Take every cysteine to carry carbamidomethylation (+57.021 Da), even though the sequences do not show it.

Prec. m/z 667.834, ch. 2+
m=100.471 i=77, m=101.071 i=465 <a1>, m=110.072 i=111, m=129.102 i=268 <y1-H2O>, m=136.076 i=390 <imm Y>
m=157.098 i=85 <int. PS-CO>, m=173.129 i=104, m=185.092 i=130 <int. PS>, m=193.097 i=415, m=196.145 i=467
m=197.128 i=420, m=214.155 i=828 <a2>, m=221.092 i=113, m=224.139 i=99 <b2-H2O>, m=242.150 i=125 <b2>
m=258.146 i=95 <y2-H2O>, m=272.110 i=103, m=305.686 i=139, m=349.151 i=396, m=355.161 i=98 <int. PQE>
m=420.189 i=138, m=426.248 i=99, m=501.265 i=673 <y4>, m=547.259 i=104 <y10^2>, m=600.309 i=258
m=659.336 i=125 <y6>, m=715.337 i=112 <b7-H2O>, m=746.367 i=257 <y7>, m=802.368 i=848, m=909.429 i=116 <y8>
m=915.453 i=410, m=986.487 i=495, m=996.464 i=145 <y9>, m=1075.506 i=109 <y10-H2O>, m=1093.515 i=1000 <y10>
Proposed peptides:
- QLPSYSGTPQEK: almost certain
Mods: none; Theoretical neutral mass: 1333.6514 Da; Bonds covered: 6 of 11; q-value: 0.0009; Taxon: Mus musculus; Neutral mass: 1333.653 Da

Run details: The sample was taken from Mus musculus. Sample conditions: strain: NIH3T3; material: cell lysate; extract: biotinylated 20(S)-hydroxycholesterol probe pulldown. Digestion enzyme: trypsin. Fragmentation | HCD.